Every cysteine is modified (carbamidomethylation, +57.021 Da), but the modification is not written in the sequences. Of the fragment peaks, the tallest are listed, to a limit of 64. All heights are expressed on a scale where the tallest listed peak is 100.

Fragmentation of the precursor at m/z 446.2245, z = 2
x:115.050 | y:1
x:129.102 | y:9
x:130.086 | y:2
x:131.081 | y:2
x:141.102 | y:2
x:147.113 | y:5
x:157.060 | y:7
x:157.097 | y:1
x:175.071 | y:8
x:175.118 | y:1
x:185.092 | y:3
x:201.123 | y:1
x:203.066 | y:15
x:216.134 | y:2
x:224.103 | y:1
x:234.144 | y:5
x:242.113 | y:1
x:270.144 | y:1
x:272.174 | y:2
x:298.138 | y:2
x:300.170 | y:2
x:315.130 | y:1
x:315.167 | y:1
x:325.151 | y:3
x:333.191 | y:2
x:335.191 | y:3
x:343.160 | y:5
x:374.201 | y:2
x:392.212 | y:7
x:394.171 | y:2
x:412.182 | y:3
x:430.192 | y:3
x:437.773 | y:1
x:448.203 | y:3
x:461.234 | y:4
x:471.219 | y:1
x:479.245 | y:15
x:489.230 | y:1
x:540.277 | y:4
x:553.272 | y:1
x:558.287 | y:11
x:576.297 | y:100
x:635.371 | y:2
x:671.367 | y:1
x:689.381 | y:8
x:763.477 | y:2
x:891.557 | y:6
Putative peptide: SDIPSGTSK (confidence 99%)
Chemical formula: C36H62N10O16
Precursor error: -0.1 ppm
Explained intensity: 80%
Explained peaks:
129.102  y1-H2O
130.086  y1-NH3
147.113  y1
157.097  internal PS-CO
175.071  a2
185.092  internal PS
203.066  b2
216.134  y2-H2O
224.103  internal PSG-H2O
234.144  y2
242.113  internal PSG
298.138  b3-H2O
335.191  y3
343.160  internal PSGT
374.201  y4-H2O
392.212  y4
430.192  internal PSGTS
461.234  y5-H2O
479.245  y5
558.287  y6-H2O
576.297  y6
671.367  y7-H2O
689.381  y7

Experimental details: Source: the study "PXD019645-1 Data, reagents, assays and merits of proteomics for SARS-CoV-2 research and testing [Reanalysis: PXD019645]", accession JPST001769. Proteins were cut into peptides with trypsin. The mass spectrometer was Orbitrap Fusion Lumos.